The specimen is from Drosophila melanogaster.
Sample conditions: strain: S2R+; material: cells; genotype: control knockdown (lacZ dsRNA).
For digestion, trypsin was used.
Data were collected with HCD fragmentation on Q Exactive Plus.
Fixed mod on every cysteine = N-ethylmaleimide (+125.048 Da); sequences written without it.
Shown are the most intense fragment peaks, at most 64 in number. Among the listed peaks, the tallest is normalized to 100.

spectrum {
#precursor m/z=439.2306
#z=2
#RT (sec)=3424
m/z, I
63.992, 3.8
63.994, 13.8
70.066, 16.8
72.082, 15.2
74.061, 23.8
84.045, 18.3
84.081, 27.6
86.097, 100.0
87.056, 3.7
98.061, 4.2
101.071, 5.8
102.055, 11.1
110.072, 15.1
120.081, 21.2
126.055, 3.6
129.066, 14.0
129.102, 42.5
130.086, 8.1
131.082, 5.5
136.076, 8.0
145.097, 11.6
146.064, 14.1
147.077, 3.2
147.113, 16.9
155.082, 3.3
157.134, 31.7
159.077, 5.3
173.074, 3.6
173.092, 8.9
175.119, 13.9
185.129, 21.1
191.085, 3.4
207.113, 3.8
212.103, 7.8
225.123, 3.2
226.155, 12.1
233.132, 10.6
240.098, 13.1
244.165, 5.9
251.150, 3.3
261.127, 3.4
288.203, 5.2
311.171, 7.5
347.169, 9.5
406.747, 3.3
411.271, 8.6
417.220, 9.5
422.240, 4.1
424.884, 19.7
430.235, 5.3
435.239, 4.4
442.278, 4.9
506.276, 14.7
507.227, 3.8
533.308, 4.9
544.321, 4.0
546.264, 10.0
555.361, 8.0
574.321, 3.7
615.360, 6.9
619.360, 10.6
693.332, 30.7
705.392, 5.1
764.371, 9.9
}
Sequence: LAFENQR, probability 0.98
Molecular formula: C38H60N12O12
Theoretical neutral mass: 876.4454 Da
Precursor error: +1.5 ppm
Bonds covered: 5 of 6
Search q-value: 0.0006
Precursor neutral mass: 876.447 Da
Ion assignments: L/I immonium 86.097; a2 157.134; y5 693.332; F immonium 120.081; b2 185.129; E-H2O immonium 84.045; y1 175.119; E immonium 102.055; y4 546.264; y6 764.371; y5^2+ 347.169; y3 417.220; Q immonium 101.071; N immonium 87.056